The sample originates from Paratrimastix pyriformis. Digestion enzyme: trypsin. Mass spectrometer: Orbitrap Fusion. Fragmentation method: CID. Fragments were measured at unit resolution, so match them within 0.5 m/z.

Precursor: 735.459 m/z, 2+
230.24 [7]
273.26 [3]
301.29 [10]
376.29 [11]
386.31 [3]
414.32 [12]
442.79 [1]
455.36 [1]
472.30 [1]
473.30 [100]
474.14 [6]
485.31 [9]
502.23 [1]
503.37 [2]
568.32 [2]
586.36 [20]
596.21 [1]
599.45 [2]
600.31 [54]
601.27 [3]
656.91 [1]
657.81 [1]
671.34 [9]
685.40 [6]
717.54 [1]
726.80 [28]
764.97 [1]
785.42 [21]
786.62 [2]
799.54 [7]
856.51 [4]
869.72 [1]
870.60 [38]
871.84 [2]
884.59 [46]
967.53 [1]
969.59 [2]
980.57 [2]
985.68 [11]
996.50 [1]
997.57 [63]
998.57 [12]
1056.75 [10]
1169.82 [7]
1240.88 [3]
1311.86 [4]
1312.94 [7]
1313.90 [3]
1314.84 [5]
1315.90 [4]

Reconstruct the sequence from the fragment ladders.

Precursor m/z 735.459, charge 2+, neutral mass 1468.903 Da.

y series, read from the C-terminus, starting from water plus a proton (19.018):
y1 376.29: +357.27 = K(+229.16)
y2 473.30: +97.01 = P
y3 586.36: +113.06 = L/I
y4 685.40: +99.04 = V
y5 799.54: +114.14 = N
y6 870.60: +71.06 = A
y7 985.68: +115.08 = D
y8 1056.75: +71.07 = A
y9 1169.82: +113.07 = L/I
Last y -> MH+ (whole peptide): 300.09 = A with the terminal +229.16

From a start of one proton (1.007), the b ions read from the N-terminal end:
b1 301.29: +300.28 = A with the terminal +229.16
b2 414.32: +113.03 = L/I
b3 485.31: +70.99 = A
b4 600.31: +115.00 = D
b5 671.34: +71.03 = A
b6 785.42: +114.08 = N
b7 884.59: +99.17 = V
b8 997.57: +112.98 = L/I
MH+ less water exceeds the last b ion by 454.33, corresponding to perhaps K(+229.16) + P (order unknown)

The match is the peptide (+229.16)-ALADANVLPK(+229.16). Its calculated mass is 1468.902 Da. Note that the steps do not separate L from I.

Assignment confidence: 99%
Peak annotations:
ion	m/z
y2+	473.30
b8+	997.57
b4+	600.31
b7+	884.59
y6+	870.60
precursor-H2O++	726.80
b6+	785.42
y3+	586.36
b2+	414.32
b8+ iso1	998.57
y1+	376.29
y7+	985.68
y8+	1056.75
b1+	301.29
b3+	485.31
b5+	671.34
y9+	1169.82
y5+	799.54
y2+ iso1	474.14
y4+	685.40
a7+	856.51
b4+ iso1	601.27
a1+	273.26
a2+	386.31
y3-H2O+	568.32
b8-NH3+	980.57
b6+ iso1	786.62